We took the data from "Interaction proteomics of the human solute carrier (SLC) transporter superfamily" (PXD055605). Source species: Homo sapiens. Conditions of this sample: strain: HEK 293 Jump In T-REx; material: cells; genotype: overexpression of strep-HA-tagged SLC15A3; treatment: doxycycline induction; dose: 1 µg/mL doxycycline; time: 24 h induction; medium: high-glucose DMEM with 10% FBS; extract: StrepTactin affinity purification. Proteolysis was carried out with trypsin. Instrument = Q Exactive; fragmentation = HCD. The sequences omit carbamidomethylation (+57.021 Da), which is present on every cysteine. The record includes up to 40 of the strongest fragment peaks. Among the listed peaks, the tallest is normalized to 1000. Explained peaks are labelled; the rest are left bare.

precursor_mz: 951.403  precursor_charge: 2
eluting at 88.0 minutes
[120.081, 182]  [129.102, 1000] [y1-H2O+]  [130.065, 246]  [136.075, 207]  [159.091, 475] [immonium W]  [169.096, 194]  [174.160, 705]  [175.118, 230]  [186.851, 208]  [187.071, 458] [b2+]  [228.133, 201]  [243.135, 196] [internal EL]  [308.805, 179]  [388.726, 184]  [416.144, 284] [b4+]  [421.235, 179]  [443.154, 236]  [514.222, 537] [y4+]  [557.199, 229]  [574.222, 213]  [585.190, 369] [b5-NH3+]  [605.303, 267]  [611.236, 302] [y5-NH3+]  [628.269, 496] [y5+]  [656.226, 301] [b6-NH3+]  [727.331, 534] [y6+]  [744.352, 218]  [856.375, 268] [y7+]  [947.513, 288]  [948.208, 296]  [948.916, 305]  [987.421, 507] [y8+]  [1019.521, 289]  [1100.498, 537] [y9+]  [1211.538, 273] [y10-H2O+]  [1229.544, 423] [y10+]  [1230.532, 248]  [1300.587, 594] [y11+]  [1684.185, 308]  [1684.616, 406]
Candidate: GEDNWAELMEVNHDDK
How sure: very strong, 99%
PTMs: none
Monoisotopic mass: 1900.7898 Da
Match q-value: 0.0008
Protein match: Ankyrin repeat domain-containing protein 13A (ANKRD13A, Q8IZ07)
Protein positions: 180-195
Measured neutral mass: 1900.791 Da